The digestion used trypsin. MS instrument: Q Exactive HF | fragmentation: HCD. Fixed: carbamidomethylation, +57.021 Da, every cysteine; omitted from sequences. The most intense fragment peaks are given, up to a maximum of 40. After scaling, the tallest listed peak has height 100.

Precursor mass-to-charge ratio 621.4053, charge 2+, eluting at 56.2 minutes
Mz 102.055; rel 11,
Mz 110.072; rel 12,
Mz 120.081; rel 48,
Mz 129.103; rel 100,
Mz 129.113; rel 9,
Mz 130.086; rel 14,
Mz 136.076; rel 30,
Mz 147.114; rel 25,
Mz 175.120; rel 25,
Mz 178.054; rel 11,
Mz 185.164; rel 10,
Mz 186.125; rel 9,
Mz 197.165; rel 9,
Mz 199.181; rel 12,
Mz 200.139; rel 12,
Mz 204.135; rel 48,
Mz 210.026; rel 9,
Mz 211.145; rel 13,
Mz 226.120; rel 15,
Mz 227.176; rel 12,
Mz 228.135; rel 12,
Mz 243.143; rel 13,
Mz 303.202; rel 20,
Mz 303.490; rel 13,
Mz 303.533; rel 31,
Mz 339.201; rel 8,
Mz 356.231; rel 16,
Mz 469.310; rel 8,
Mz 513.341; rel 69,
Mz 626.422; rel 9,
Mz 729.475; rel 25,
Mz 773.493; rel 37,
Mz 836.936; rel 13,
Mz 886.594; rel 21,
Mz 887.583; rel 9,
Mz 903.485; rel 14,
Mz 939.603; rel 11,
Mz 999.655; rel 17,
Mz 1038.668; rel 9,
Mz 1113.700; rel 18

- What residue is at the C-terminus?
  Lysine [K].

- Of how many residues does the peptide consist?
  It has 11 residues.

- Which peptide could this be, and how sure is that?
  KNLIFIPLVGK
Reliability: confident, 99%

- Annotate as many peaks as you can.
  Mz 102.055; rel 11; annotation ?,
Mz 110.072; rel 12; annotation ?,
Mz 120.081; rel 48; annotation Imm-F,
Mz 129.103; rel 100; annotation y1-H2O,
Mz 129.113; rel 9; annotation ?,
Mz 130.086; rel 14; annotation y1-NH3,
Mz 136.076; rel 30; annotation ?,
Mz 147.114; rel 25; annotation y1,
Mz 175.120; rel 25; annotation ?,
Mz 178.054; rel 11; annotation ?,
Mz 185.164; rel 10; annotation ?,
Mz 186.125; rel 9; annotation y2-H2O,
Mz 197.165; rel 9; annotation ?,
Mz 199.181; rel 12; annotation int LI-CO,
Mz 200.139; rel 12; annotation int NL-CO,
Mz 204.135; rel 48; annotation y2,
Mz 210.026; rel 9; annotation ?,
Mz 211.145; rel 13; annotation int IP,
Mz 226.120; rel 15; annotation b2-NH3,
Mz 227.176; rel 12; annotation int LI,
Mz 228.135; rel 12; annotation int NL,
Mz 243.143; rel 13; annotation b2,
Mz 303.202; rel 20; annotation y3,
Mz 303.490; rel 13; annotation ?,
Mz 303.533; rel 31; annotation ?,
Mz 339.201; rel 8; annotation b3-NH3,
Mz 356.231; rel 16; annotation b3,
Mz 469.310; rel 8; annotation b4,
Mz 513.341; rel 69; annotation y5,
Mz 626.422; rel 9; annotation y6,
Mz 729.475; rel 25; annotation b6,
Mz 773.493; rel 37; annotation y7,
Mz 836.936; rel 13; annotation ?,
Mz 886.594; rel 21; annotation ?,
Mz 887.583; rel 9; annotation ?,
Mz 903.485; rel 14; annotation ?,
Mz 939.603; rel 11; annotation b8,
Mz 999.655; rel 17; annotation y9,
Mz 1038.668; rel 9; annotation b9,
Mz 1113.700; rel 18; annotation y10